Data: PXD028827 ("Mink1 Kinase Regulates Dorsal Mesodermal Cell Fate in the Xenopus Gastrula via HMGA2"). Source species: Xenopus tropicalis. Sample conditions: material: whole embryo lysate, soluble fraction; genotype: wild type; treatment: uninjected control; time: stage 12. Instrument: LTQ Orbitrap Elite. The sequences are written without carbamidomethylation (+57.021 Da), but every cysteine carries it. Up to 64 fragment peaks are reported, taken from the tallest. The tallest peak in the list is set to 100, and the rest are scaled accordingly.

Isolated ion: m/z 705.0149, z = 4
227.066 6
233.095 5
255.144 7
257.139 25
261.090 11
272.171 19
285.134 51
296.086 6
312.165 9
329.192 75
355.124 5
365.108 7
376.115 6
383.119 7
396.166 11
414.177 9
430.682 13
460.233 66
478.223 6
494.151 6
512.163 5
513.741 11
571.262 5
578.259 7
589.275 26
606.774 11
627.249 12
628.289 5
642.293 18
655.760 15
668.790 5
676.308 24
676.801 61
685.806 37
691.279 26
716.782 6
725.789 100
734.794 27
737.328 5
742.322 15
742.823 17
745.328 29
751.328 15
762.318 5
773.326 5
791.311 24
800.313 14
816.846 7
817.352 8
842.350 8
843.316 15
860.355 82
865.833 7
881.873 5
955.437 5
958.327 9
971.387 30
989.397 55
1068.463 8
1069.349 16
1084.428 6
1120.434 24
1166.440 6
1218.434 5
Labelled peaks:
internal-ME-CO	233.095
y2-NH3	255.144
a2	257.139
internal-ME	261.090
y2	272.171
b2	285.134
y3-NH3	312.165
y3	329.192
internal-MED	376.115
b3-H2O	396.166
b3	414.177
y8-H3PO4++	430.682
y4	460.233
b9-H3PO4++	478.223
b10-H3PO4++	513.741
y5-H2O	571.262
b11-H3PO4++	578.259
y5	589.275
b12-H3PO4++	606.774
b11++	627.249
b13-H3PO4++	642.293
b12++	655.760
y6	676.308
b14-H3PO4++	685.806
b13++	691.279
b14-H2O++	725.789
b14++	734.794
y7-H3PO4	745.328
b15-H3PO4++	751.328
b15-H2O++	791.311
b15++	800.313
b16-H3PO4++	816.846
b16-H3PO4++ M+1	817.352
y8-H3PO4	860.355
b16++	865.833
b9-H3PO4	955.437
y8	958.327
y9-H3PO4	989.397
y10-H3PO4	1120.434
Possible peptides:
* HFES[+79.9663]TGRASAEGASMMEDS[+79.9663]SEMGPR [toss-up]
* HFESTGRAS[+79.9663]AEGASMMEDS[+79.9663]SEMGPR [long shot]
* HFEST[+79.9663]GRASAEGASMMEDS[+79.9663]SEMGPR [long shot]
These differ only in where the modification sits.
Measured neutral mass: 2816.030 Da